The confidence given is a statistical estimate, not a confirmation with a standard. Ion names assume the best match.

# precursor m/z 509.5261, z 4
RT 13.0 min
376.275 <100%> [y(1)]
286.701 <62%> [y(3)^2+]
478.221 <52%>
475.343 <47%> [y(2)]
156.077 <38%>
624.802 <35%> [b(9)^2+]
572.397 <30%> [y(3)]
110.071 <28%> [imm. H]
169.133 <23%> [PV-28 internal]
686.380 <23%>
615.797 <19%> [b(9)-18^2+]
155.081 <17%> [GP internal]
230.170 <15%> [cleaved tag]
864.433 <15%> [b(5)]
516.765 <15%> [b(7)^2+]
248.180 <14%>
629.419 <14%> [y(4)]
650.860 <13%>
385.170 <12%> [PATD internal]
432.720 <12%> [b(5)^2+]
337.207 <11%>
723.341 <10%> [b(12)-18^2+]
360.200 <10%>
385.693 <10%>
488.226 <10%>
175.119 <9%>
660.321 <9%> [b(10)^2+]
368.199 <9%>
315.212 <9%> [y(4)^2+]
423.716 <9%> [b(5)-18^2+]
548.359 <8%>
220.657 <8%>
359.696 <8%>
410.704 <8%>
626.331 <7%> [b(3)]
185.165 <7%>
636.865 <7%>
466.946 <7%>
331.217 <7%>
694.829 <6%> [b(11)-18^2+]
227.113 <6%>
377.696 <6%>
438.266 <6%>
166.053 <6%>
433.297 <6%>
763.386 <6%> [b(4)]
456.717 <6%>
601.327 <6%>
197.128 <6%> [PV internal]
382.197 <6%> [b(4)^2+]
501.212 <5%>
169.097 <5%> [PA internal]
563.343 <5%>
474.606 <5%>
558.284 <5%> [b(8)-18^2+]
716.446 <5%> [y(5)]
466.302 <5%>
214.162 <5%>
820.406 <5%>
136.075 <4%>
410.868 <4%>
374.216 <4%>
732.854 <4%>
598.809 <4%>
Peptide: (+229.16)-VHC(+57.02)HTPATDASGPVK(+229.16) (secure, 99%)
Modified residues: a TMT 6/10/11-plex tag on the N-terminus, carbamidomethylation on C3 and a TMT 6/10/11-plex tag on K15 | Backbone bonds with an ion: 10 of 14 | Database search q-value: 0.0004 | Source protein: Dissimilatory-type sulfite reductase subunit beta (dsrB, A0A6P1ZKV4) | Location: 149-163 | Measured neutral mass: 2034.075 Da | Termini: one end was not made by the enzyme | Residues the ladder does not order: V1-C3, P6-A7, T8-D9

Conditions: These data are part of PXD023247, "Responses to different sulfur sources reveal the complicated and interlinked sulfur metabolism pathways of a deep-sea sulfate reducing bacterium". Sample organism: Oceanidesulfovibrio marinus. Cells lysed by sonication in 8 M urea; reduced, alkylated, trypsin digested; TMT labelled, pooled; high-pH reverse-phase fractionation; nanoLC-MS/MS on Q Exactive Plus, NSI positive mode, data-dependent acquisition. The digest was prepared with trypsin. Fragmentation was carried out by HCD, with Q Exactive Plus as the instrument.